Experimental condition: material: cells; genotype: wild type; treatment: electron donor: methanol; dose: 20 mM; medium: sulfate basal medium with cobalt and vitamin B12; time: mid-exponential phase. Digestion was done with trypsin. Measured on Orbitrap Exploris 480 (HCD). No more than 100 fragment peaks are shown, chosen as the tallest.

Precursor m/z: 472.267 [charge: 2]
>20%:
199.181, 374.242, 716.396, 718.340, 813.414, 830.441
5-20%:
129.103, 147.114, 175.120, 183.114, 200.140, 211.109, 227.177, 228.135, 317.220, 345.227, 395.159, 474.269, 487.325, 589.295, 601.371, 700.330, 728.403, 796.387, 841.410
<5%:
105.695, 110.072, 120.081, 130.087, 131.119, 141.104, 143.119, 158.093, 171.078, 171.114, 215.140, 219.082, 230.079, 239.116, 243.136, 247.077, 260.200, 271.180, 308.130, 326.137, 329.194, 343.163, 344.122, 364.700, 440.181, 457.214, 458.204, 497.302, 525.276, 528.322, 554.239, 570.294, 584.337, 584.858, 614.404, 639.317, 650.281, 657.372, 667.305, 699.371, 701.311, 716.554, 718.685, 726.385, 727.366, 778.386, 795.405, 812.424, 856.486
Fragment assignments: 147.114 is y1 +K | 260.200 is y2 +I | 317.220 is y3 +G | 374.242 is y4 +G | 487.325 is y5 +L | 601.371 is y6 +N | 716.396 is y7 +D | 830.441 is y8 +N | 228.135 is b2 +LN | 343.163 is b3 +D | 570.294 is b5 +NL | 129.103 is y1-H2O | 130.087 is y1-NH3 | 584.337 is y6-NH3 | 699.371 is y7-NH3 | 812.424 is y8-H2O | 813.414 is y8-NH3 | 211.109 is b2-NH3 | 326.137 is b3-NH3 | 440.181 is b4-NH3 | 667.305 is b7-NH3 | 200.140 is a2 | 143.119 is internal-LG-CO | 171.114 is internal-LG | 230.079 is internal-ND | 344.122 is internal-NDN
Top hit: LNDNLGGIK (0.99)
Modified residues: none
Molecular formula: C40H70N12O14
Theoretical neutral mass: 942.5134 Da
Intensity explained: 47%
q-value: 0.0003
Measured neutral mass: 942.519 Da
Residues the ladder does not order: none